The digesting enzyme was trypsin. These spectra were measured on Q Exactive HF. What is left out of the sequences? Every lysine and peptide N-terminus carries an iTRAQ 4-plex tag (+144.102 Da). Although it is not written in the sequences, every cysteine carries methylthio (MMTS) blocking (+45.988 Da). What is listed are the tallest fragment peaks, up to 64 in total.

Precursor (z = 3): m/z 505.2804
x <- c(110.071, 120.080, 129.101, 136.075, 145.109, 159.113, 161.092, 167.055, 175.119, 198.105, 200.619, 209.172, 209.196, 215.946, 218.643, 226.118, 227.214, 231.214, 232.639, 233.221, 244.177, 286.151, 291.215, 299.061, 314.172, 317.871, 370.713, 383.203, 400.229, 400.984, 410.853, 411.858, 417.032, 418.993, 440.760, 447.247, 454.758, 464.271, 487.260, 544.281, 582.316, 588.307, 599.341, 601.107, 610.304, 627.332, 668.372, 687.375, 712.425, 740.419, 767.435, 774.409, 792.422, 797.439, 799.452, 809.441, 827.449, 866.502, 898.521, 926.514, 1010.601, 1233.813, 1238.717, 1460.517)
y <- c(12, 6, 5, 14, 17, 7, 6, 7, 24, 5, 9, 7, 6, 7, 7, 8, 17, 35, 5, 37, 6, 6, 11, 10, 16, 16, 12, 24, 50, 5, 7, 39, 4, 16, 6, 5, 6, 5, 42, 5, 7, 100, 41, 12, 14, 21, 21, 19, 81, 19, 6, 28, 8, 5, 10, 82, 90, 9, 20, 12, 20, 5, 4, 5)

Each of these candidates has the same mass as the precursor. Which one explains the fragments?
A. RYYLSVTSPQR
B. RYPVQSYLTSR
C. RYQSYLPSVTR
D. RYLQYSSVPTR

Candidate A, RYYLSVTSPQR. Counting the matched b and y ions gives 15 for A, 3 for B, 3 for C and 3 for D.

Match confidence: very strong
Identified fragments: 136.075: immonium Y, 145.109: cleaved tag, 175.119: y1, 200.619: y3²⁺, 226.118: internal-PQ, 232.639: b2²⁺, 286.151: y2-NH3, 314.172: b3²⁺, 370.713: b4²⁺, 383.203: y3-NH3, 400.229: y3, 447.247: b2-NH3, 454.758: b6-H2O²⁺, 464.271: b2, 487.260: y4, 588.307: y5, 599.341: a3, 610.304: b3-NH3, 627.332: b3, 687.375: y6, 712.425: a4, 740.419: b4, 774.409: y7, 799.452: a5, 809.441: b5-H2O, 827.449: b5, 898.521: a6, 926.514: b6